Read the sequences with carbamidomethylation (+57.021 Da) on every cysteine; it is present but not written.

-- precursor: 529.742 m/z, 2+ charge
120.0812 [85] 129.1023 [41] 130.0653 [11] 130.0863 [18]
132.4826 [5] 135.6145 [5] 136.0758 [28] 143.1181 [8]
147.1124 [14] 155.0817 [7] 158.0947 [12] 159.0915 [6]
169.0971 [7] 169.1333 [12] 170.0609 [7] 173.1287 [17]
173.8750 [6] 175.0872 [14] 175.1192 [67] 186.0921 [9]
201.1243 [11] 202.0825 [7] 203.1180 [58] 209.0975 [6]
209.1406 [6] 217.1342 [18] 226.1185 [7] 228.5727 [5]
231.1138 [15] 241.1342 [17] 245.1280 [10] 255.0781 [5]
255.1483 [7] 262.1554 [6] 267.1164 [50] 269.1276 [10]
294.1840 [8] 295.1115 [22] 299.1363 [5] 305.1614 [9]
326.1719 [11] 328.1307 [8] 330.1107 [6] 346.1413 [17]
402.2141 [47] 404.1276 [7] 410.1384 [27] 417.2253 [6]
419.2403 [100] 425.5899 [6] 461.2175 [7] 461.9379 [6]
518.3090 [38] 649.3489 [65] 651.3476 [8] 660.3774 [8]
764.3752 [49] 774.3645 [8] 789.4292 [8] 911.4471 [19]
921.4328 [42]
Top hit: M[+15.9949]FDMVPFR
P(correct): 0.99
Lower-ranked matches: nothing close
Modifications: oxidation on M1
Chemical formula: C48H71N11O12S2
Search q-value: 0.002
Neutral mass: 1057.469 Da
Ions assigned:
m/z 120.0812: immonium F
m/z 158.0947: y1-NH3
m/z 175.1192: y1
m/z 217.1342: PF-CO internal
m/z 231.1138: b2-CH4SO
m/z 245.1280: PF internal
m/z 267.1164: a2
m/z 295.1115: b2
m/z 305.1614: y2-NH3
m/z 346.1413: b3-CH4SO
m/z 402.2141: y3-NH3
m/z 410.1384: b3
m/z 419.2403: y3
m/z 518.3090: y4
m/z 649.3489: y5
m/z 764.3752: y6
m/z 911.4471: y7

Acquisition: A chain-elongating enrichment culture dominated by Clostridium kluyveri was grown in batch bioreactors with ethanol as the only substrate (or with added acetate or butyrate) to test whether the catabolic stoichiometry shifts, for example to direct ethanol-to-hexanoate conversion. Whole-cell shotgun proteomics compared biomass from the inoculum with samples taken at the start of later metabolic phases of the ethanol-only batch, each injected in technical replicate. The sample: organism: Clostridium kluyveri-dominated enrichment culture; material: cell pellet; medium: mineral medium. Digestion: trypsin. The instrument in this experiment was Q Exactive; ions were fragmented by HCD.